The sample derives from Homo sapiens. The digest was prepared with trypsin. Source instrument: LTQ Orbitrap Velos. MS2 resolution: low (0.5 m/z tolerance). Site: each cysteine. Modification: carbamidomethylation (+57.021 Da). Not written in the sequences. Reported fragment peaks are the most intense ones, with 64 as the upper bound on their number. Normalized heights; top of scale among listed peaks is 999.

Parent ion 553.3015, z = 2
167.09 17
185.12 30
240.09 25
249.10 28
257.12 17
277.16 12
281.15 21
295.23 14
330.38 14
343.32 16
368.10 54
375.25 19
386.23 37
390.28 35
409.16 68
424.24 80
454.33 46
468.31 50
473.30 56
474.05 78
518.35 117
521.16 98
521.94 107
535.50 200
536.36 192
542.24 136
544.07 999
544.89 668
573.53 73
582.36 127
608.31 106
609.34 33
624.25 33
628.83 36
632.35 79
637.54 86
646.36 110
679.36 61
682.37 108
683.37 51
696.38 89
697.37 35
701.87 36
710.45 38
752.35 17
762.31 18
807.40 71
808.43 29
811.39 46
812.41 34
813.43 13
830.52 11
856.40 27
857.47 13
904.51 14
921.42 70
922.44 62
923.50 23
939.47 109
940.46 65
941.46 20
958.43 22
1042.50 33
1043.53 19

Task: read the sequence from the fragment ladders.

Neutral precursor mass: 1104.588 Da, from m/z 553.3015 at charge 2+.

y series, C-terminal residue first, counted from water plus a proton (19.018):
y? 185.12: +166.10 = a gap (residues unknown)
y? 682.37: +497.25 = a gap (residues unknown)
y? 811.39: +129.02 = E
y? 939.47: +128.08 = K/Q
Between the last y ion and the whole peptide (MH+): 166.13 = a gap (residues unknown)

With a proton (1.007) as the starting point, the b ladder from the N-terminus reads:
b? 424.24: +423.23 = a gap (residues unknown)
b? 608.31: +184.07 = a gap that fits A + L/I, or P + S (order open)
b? 679.36: +71.05 = A
b? 807.40: +128.04 = K/Q
From the end of the b ladder to the whole peptide (MH+, less water): 280.19 = a gap (residues unknown)

From b 807.40, y 185.12 and the neutral mass: 114.08 = N

From these steps alone: <gap 166.13>(K/Q)E<gap 184.07>A(K/Q)N<gap 166.10>.

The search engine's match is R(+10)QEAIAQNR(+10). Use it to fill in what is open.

166.13 Da is R(+10), whose residues add up to 166.109.
184.07 Da is AI, whose residues add up to 184.121.
166.10 Da is R(+10), whose residues add up to 166.109.
Calculated mass 1104.590 Da; observed 1104.588 Da.

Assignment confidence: 99%
Peak assignments:
mz,ion
544.07,prec-H2O++
939.47,y8+
682.37,y6+
608.31,b5+
424.24,b3+
807.40,b7+
409.16,y3-H2O+
940.46,y8+ M+1
679.36,b6+
683.37,y6+ M+1
811.39,y7+
609.34,b5+ M+1
185.12,y1+
808.43,b7+ M+1
281.15,y2-H2O+
167.09,y1-H2O+
277.16,b2-H2O+